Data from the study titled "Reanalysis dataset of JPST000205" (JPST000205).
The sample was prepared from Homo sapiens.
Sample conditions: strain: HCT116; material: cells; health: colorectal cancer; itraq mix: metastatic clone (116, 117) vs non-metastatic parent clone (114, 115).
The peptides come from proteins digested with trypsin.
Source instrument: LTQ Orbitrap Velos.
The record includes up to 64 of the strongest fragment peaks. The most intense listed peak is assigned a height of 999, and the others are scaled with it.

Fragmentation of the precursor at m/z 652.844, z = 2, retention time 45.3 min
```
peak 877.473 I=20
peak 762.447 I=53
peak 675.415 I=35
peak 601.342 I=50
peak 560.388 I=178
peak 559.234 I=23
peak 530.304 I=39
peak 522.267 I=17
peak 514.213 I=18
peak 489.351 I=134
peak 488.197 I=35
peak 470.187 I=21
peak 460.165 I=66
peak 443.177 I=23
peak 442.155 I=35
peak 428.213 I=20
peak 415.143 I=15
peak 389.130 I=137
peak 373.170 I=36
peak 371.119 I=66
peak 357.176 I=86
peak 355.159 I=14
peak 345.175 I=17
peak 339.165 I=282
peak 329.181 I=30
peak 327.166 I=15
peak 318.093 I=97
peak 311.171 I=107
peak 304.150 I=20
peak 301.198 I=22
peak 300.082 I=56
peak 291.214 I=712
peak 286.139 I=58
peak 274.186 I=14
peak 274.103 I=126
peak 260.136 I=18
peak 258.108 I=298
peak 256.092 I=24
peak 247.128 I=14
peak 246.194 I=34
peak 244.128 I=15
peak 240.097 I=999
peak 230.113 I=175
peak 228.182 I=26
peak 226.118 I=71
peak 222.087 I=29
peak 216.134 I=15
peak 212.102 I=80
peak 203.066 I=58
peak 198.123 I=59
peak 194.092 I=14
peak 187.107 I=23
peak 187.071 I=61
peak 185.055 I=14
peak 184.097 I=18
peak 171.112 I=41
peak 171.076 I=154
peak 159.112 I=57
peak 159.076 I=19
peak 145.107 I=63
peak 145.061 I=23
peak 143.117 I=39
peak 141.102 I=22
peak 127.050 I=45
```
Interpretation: (ac)-AGSVADSDAVVK(itraq4), confident
Modified residues: acetylation on the N-terminus and an iTRAQ 4-plex tag on K12
Elemental formula: C52[13C]3H93N14[15N]O21
Share of listed intensity explained: 82%
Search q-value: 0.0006
Protein: Galectin-related protein (LGALSL, Q3ZCW2)
Protein's organism: Homo sapiens
Precursor neutral mass: 1303.673 Da
Identified fragments: 291.21 is y1, 489.35 is y3, 560.39 is y4, 675.42 is y5, 762.45 is y6, 877.47 is y7, 171.08 is b2, 258.11 is b3, 357.18 is b4, 428.21 is b5, 274.19 is y1-17, 240.10 is b3-18, 339.17 is b4-18, 230.11 is a3, 329.18 is a4, 127.05 is int(GS-18), 143.12 is int(VA-28), 145.06 is int(GS), 159.08 is int(AD-28), 159.11 is int(SV-28), 171.11 is int(VA), 185.06 is int(DS-18), 187.07 is int(AD), 187.11 is int(SV), 203.07 is int(DS), 226.12 is int(GSV-18), 244.13 is int(GSV), 256.09 is int(ADS-18), 274.10 is int(ADS), 286.14 is int(VAD), 300.08 is int(DSD-18), 318.09 is int(DSD), 373.17 is int(SVAD), 389.13 is int(ADSD), 145.11 is whole tag